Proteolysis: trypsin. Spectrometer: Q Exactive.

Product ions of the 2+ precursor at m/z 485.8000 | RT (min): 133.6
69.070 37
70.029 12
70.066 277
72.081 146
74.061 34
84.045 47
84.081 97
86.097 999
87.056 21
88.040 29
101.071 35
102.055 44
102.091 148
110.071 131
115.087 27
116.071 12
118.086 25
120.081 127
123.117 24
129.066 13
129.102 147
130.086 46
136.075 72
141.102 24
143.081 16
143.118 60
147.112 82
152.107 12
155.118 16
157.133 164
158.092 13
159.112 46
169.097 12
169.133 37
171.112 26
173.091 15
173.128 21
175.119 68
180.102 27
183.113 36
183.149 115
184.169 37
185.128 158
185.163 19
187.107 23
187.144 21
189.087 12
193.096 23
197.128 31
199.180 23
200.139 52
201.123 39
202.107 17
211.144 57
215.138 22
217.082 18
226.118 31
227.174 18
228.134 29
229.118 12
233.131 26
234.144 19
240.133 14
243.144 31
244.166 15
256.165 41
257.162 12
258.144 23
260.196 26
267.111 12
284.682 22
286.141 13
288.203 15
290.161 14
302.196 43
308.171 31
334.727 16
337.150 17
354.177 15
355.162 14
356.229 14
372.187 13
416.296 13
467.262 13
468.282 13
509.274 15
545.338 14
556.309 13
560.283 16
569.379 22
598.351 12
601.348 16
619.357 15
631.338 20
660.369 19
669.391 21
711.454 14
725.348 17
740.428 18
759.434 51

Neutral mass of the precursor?
969.585 Da. Working: subtract the proton mass 1.00728 from the m/z, then multiply by 2.

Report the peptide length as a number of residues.
9 amino acid residues.

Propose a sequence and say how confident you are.
  IAALENKIV (90%)

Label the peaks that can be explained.
72.081 (V immonium); 84.045 (E-H2O immonium); 84.081 (K-NH3 immonium); 86.097 (L/I immonium); 87.056 (N immonium); 102.055 (E immonium); 118.086 (y1); 157.133 (a2); 185.128 (b2); 256.165 (b3); 354.177 (int ENK-H2O); 356.229 (int NKI); 372.187 (int ENK); 740.428 (b7)

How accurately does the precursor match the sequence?
Using the theoretical m/z of 485.8002, one obtains an error of -0.4 ppm.

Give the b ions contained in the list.
b2, b3 and b7.

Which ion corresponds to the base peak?
At m/z 86.097: L/I immonium, corresponding to the immonium ion of leucine or isoleucine.

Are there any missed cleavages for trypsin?
Missed after K7; count 1.